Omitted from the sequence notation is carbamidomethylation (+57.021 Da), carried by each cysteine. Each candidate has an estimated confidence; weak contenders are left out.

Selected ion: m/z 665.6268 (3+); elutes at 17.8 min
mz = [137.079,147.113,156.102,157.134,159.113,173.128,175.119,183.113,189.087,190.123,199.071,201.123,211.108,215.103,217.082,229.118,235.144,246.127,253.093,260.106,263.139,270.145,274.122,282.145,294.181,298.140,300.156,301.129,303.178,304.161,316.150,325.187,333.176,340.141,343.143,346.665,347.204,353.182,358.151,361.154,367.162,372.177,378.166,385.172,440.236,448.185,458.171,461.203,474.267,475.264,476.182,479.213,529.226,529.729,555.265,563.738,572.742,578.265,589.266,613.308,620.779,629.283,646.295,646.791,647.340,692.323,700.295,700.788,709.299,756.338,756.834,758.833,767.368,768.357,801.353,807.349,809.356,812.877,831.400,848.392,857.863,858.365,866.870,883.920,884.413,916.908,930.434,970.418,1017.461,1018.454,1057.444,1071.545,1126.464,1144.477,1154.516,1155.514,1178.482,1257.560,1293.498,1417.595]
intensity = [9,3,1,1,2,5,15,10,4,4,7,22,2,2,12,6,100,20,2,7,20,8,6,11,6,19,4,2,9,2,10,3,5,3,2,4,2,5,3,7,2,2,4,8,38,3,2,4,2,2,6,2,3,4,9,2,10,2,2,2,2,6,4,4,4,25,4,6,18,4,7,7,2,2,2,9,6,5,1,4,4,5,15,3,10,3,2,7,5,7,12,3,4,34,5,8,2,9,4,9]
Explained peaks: 175.12 [y1 +R]; 303.18 [y2 +Q]; 440.24 [y3 +H]; 555.27 [y4 +D]; 692.32 [y5 +H]; 346.67 [y5²⁺]; 807.35 [y6 +D]; 970.42 [y7 +Y]; 1057.44 [y8 +S]; 529.23 [y8²⁺]; 1144.48 [y9 +S]; 572.74 [y9²⁺]; 1257.56 [y10 +I]; 629.28 [y10²⁺]; 1417.60 [y11 +C]; 709.30 [y11²⁺]; 758.83 [y12²⁺ +V]; 809.36 [y13²⁺ +T]; 866.87 [y14²⁺ +D]; 263.14 [b2 +YV]; 378.17 [b3 +D]; 479.21 [b4 +T]; 1126.46 [y9-H2O]; 563.74 [y9-H2O²⁺]; 700.30 [y11-H2O²⁺]; 700.79 [y11-NH3²⁺]; 857.86 [y14-H2O²⁺]; 858.37 [y14-NH3²⁺]; 461.20 [b4-H2O]; 235.14 [a2]; 173.13 [internal-TV-CO]; 183.11 [internal-TV-H2O]; 189.09 [internal-DT-CO]; 199.07 [internal-DT-H2O]; 201.12 [internal-TV]; 215.10 [internal-VD]; 217.08 [internal-DT]; 246.13 [internal-CI-CO]; 253.09 [internal-DH]; 260.11 [internal-VC]; 274.12 [internal-CI]; 298.14 [internal-VDT-H2O]; 316.15 [internal-VDT]; 343.14 [internal-TVC-H2O]; 361.15 [internal-TVC]; 448.19 [internal-CISS]; 476.18 [internal-DTVC]; 529.73 [y8²⁺+i]
Candidate: YVDTVCISSYDHDHQR (very high)
Chemical formula: C84H123N25O30S | Precursor mass error: -0.1 ppm | Bond coverage: 14 of 15 | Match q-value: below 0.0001 | Species: Aliivibrio salmonicida
Probably mixed in: EVAAIGYHHSYYEQATR (3+), giving 229.12 [b2]; 300.16 [b3]; 347.20 [y3]; 475.26 [y4]; 767.37 [y6]; 930.43 [y7]; 1017.46 [y8]; 1154.52 [y9]

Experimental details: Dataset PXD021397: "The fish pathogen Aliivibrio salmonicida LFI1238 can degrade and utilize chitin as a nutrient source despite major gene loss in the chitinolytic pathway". The sample comes from Aliivibrio salmonicida LFI1238. Sample details: strain: LFI1238; medium: minimal medium with 1% beta-chitin as sole carbon source; time: mid-exponential phase. Digestion enzyme: trypsin. Fragmentation: HCD; instrument: Q Exactive.